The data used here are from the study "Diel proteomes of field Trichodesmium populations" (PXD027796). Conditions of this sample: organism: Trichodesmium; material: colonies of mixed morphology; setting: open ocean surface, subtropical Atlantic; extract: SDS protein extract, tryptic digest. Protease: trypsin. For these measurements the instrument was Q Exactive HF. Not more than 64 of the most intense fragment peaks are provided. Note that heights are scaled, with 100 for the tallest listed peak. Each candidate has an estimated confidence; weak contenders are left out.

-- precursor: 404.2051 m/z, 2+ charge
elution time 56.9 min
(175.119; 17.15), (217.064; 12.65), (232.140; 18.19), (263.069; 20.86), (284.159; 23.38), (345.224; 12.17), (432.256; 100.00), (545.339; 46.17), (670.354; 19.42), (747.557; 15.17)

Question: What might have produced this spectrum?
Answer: M[Oxidation]DISIGR
Assignment confidence: 99%
Other candidates: nothing close

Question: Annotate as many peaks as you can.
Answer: 175.119 is y1, 232.140 is y2, 263.069 is b2, 345.224 is y3, 432.256 is y4, 545.339 is y5

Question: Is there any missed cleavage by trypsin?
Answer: There are none.

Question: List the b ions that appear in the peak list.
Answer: b2.